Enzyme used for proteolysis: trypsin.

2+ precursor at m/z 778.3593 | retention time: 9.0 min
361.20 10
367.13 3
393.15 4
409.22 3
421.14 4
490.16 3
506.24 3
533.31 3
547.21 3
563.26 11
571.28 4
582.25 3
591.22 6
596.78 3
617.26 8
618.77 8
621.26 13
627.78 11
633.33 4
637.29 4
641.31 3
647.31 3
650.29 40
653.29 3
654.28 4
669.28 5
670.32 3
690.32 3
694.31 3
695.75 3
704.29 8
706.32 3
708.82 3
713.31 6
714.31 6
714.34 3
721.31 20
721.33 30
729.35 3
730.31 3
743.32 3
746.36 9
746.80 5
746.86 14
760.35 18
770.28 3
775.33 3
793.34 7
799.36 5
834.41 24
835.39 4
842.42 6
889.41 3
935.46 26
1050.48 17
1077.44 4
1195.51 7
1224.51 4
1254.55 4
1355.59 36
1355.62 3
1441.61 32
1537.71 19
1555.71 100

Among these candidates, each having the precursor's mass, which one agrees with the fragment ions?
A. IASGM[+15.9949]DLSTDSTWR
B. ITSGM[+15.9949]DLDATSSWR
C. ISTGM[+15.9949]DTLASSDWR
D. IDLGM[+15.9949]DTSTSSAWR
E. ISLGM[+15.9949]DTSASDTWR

The answer is C, ISTGM[+15.9949]DTLASSDWR. A count of matched b and y ions gives 2 for A, 7 for B, 13 for C, 2 for D and 3 for E.

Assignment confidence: 0.99
Peak identities:
361.20  y2
421.14  TGM[+15.9949]D internal
563.26  y4
618.77  y11-18^2
621.26  b6
627.78  y11^2
650.29  y5
669.28  y12-18^2
704.29  b7-18
713.31  y13-17^2
721.33  y6
746.36  parent-64^2
746.86  parent-64^2 M+1
834.41  y7
835.39  b8
935.46  y8
1050.48  y9
1195.51  b12
1254.55  y11
1355.59  y12
1555.71  parent